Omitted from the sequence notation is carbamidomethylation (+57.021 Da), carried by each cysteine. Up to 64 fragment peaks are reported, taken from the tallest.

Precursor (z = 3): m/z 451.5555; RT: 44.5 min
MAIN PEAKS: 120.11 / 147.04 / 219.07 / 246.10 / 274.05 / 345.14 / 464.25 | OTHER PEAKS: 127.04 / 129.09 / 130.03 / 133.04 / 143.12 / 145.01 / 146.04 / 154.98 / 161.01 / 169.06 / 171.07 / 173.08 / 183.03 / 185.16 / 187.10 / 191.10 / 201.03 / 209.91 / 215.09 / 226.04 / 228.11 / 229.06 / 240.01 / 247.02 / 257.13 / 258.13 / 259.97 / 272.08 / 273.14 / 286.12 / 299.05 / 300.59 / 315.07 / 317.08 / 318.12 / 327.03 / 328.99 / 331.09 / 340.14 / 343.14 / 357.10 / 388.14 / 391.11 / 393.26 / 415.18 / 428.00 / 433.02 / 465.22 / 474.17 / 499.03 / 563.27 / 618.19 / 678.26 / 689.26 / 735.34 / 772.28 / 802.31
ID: CLAEGSGDVAFVK
Certainty: secure, 99%
PTMs: only the fixed ones; Error: +0.3 ppm; Matched intensity: 54%; Bonds covered: 10 of 12; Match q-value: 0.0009; Residues whose order the peaks leave open: C1-L2, G5-S6
Marked peaks: 120.11 [imm F], 129.09 [y(1)-H2O], 133.04 [a(1)], 147.04 [y(1)], 173.08 [b(3)++], 228.11 [y(2)-H2O], 229.06 [y(2)-NH3], 246.10 [y(2)], 274.05 [b(2)], 317.08 [a(3)], 345.14 [b(3)], 393.26 [y(3)], 464.25 [y(4)], 465.22 [y(4) isotope], 474.17 [b(4)], 563.27 [y(5)], 618.19 [b(6)], 678.26 [y(6)], 735.34 [y(7)]

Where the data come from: The proteins underwent trypsin digestion. MS2 fragmentation method: HCD. Fragments were measured at unit resolution, so match them within 0.5 m/z.